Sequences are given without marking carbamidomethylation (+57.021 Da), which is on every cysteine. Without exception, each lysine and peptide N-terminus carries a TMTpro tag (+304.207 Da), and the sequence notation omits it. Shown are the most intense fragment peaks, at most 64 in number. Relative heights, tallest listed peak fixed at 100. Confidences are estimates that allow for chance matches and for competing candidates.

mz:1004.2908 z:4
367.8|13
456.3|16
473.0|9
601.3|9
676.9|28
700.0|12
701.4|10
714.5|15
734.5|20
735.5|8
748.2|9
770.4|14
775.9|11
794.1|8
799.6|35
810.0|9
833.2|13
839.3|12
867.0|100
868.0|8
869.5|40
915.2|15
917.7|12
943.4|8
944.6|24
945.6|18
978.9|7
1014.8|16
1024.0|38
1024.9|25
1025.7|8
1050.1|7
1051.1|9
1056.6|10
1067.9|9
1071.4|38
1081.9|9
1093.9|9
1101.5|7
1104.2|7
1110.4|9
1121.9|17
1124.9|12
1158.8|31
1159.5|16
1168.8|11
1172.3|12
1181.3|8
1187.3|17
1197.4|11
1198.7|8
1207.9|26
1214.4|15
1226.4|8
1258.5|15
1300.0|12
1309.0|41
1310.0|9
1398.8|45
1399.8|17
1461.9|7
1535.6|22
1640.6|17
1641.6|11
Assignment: RPSSVGELASLGQELQAITTATTPSLDSEGQEPALR (confidence 90%)
Modifications: only the fixed ones | Molecular formula: C164[13C]7H286N46[15N]2O62 | Calculated monoisotopic mass: 4013.0878 Da | Precursor error: +11.5 ppm | Explained intensity: 36% | Precursor neutral mass: 4013.134 Da | Order not shown by the fragments: R1-A9, S10-L11, G12-Q13, E14-L15, P24-L26, D27-E29, G30-E32, P33-R36
Fragment annotation: y4 456.3; b9++ 601.3; y13++ 700.0; b11++ 701.4; b4-H2O 714.5; y7 770.4; b13++ 794.1; b15++ 915.2; b16++ 978.9; b17++ 1014.8; b18++ 1071.4; y21++ 1093.9; y10 1101.5; b19++ 1121.9; b20++ 1172.3; b21-H2O++ 1198.7; b21++ 1207.9; y11 or y23++ 1214.4; b22++ 1258.5; b23-H2O++ 1300.0; b23++ 1309.0; y13 1398.8; y13 isotope 1399.8

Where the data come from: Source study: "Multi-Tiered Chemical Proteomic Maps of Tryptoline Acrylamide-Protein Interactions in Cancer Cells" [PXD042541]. Material from Homo sapiens was analysed. Conditions of this sample: strain: Ramos; material: cells. Protein digestion was performed with trypsin. Method used for fragmentation: CID. MS2 resolution: low (0.5 m/z tolerance).